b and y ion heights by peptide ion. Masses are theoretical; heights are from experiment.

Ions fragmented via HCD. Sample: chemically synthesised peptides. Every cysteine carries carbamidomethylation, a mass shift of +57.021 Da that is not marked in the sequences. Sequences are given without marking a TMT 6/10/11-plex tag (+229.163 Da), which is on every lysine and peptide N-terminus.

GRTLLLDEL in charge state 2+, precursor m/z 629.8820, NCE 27
132.102[1.1] y1; 261.145[2.3] y2; 329.216[1.1] b4^2;
376.171[2.3] y3; 385.758[2.3] b5^2; 442.300[6.9] b6^2;
499.813[100.0] b7^2; 564.335[40.2] b8^2; 657.424[1.1] b4;
770.509[1.1] b5; 883.593[2.3] b6; 998.620[1.1] b7

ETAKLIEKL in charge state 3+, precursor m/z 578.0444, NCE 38
359.213[92.3] b1; 444.781[84.6] b4^2; 460.260[26.9] b2;
489.360[69.2] y2; 501.323[100.0] b5^2; 531.298[15.4] b3;
557.865[69.2] b6^2; 601.418[15.4] y6^2; 618.402[50.0] y3;
622.387[50.0] b7^2; 636.936[19.2] y7^2; 687.460[46.1] y8^2;
731.486[50.0] y4; 844.570[23.1] y5; 888.555[3.8] b4

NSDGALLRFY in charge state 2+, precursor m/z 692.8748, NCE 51
182.081[8.0] y1; 329.150[6.0] y2; 344.213[28.0] b1;
431.245[16.0] b2; 485.251[6.0] y3; 546.272[78.0] b3;
598.335[4.0] y4; 603.294[100.0] b4; 674.331[97.0] b5;
711.419[2.0] y5; 782.456[2.0] y6; 787.415[16.0] b6;
839.477[15.0] y7; 900.499[2.0] b7